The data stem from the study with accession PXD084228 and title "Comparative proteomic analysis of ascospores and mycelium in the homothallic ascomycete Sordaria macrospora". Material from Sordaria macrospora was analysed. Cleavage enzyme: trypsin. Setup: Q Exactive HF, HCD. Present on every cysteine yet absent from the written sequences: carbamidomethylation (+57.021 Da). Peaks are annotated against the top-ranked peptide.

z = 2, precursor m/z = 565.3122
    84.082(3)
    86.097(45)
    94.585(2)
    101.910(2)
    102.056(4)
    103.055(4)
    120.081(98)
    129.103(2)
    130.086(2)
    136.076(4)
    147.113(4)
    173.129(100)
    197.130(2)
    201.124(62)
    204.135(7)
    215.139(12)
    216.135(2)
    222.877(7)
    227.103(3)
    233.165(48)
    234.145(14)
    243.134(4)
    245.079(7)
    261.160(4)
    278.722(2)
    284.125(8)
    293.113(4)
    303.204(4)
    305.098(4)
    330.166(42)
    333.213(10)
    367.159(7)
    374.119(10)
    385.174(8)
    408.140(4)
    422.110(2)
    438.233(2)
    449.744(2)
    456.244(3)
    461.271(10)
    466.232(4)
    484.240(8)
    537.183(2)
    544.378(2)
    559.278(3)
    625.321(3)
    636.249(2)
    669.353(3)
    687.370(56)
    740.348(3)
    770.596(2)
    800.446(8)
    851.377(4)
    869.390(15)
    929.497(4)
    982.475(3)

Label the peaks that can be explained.
y(1) at 147.113, y(2) at 204.135, y(3) at 303.204, y(5) at 461.271, y(7) at 687.370, y(8) at 800.446, y(9) at 929.497, b(2) at 201.124, b(3) at 330.166, b(6) at 669.353, y(1)-H2O at 129.103, y(1)-NH3 at 130.086, y(9)-H2O++ at 456.244, a(2) at 173.129, internal LE-CO at 215.139, internal PE at 227.103, internal LE at 243.134, internal PEG at 284.125, internal PEGT at 385.174, internal PEGTV at 484.240, imm K-NH3 at 84.082, imm L/I at 86.097, imm E at 102.056

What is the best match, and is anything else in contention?
SLEIPEGTVGK (very strong)
Likely also present: FLEDEYVSK (2+), giving y(2) at 234.145, b(2) at 261.160, y(3) at 333.213, y(5) at 625.321, y(6) at 740.348, y(7) at 869.390, y(8) at 982.475